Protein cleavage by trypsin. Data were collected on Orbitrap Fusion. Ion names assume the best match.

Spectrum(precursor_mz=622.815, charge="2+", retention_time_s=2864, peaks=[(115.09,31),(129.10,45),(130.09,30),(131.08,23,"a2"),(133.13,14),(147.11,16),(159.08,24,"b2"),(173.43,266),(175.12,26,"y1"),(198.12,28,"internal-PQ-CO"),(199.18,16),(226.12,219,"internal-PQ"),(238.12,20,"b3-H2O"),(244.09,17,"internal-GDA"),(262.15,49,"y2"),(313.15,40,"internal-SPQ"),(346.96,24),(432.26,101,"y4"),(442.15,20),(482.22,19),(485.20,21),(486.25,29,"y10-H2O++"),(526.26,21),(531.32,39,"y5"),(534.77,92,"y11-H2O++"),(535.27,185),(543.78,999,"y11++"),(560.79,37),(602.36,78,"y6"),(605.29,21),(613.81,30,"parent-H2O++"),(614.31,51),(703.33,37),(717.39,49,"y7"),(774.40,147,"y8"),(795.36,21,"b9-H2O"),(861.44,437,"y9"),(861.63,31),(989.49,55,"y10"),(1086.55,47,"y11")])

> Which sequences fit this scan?
1. ASPQSGDAVGISR	99%

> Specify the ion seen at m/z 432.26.
The identity of the m/z 432.26 peak is y4: the last 4 residues (GISR), charge 1+.

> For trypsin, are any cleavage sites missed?
Zero.